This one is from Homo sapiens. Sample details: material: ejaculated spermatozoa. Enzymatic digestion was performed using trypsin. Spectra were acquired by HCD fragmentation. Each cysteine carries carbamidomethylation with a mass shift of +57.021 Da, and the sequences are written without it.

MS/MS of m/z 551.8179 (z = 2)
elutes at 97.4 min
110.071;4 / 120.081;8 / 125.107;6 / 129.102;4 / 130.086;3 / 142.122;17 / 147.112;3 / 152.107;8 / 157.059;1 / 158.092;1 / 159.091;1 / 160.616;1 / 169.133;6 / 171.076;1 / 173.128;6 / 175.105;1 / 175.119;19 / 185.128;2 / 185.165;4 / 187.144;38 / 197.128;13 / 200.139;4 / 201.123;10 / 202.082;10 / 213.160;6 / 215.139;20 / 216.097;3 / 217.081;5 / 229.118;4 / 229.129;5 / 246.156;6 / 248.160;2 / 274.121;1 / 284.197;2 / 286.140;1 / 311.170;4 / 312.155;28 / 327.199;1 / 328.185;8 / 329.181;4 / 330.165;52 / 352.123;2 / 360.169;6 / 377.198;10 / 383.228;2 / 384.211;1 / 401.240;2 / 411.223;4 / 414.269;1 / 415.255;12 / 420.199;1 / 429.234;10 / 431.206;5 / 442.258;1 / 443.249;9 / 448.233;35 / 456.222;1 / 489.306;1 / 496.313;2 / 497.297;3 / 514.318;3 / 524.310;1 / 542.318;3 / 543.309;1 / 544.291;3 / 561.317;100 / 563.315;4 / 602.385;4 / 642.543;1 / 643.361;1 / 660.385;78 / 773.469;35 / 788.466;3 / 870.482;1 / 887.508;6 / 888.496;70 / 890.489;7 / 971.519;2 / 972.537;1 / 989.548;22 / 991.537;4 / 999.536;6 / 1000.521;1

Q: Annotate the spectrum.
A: 158.092 (y1-NH3), 175.119 (y1), 185.128 (internal IA), 185.165 (internal LV-CO), 187.144 (a2), 197.128 (b2-H2O), 201.123 (internal N[Deamidated]L-CO), 213.160 (internal LV), 215.139 (b2), 217.081 (internal TN[Deamidated]), 229.118 (internal N[Deamidated]L), 229.129 (y2-NH3), 246.156 (y2), 274.121 (internal AMA), 284.197 (internal VIA), 312.155 (b3-H2O), 328.185 (internal N[Deamidated]LV), 330.165 (b3), 360.169 (y3-NH3), 377.198 (y3), 415.255 (a4), 429.234 (internal TN[Deamidated]LV), 431.206 (y4-NH3), 443.249 (b4), 448.233 (y4), 524.310 (b5-H2O), 542.318 (b5), 543.309 (precursor-NH3++), 544.291 (y5-NH3), 561.317 (y5), 643.361 (y6-NH3), 660.385 (y6), 773.469 (y7), 888.496 (y8), 989.548 (y9)

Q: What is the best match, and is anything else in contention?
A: LTN[Deamidated]LVIAMAR
Reliability: 99%
Other candidates: none

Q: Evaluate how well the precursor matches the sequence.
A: The expected m/z is 551.8181, making the error -0.3 ppm.